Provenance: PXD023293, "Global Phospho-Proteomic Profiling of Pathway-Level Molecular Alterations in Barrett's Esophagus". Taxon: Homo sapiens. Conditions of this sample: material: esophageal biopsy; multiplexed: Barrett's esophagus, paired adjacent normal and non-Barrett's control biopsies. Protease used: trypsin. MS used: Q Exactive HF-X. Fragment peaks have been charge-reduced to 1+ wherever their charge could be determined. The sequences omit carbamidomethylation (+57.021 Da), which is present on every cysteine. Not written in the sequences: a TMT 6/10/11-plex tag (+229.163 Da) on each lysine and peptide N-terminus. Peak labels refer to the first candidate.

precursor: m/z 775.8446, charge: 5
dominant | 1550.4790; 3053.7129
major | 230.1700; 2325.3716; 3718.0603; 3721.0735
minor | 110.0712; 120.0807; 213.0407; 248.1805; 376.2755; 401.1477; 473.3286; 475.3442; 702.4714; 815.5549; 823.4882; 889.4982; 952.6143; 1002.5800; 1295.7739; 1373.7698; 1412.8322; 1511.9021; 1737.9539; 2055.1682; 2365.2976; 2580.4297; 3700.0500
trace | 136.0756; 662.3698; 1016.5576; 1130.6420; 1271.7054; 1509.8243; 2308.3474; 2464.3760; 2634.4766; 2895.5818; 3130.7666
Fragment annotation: 376.2755 = y1, 823.4882 = y5, 3130.7666 = y21, 1016.5576 = b7, 1412.8322 = b11, 1511.9021 = b12, 120.0807 = imm. F, 136.0756 = imm. Y, 230.1700 = intact tag
Hits:
1) IISSDRDLLAVVFYGTEKDKNSVNFK	probable
Formula: C165[13C]16H292N38[15N]4O50 | Calculated monoisotopic mass: 3874.2016 Da | Explained intensity: 19% | Protein match: X-ray repair cross-complementing protein 6 (XRCC6, P12956) | Location: 75-100 | Observed mass: 3874.187 Da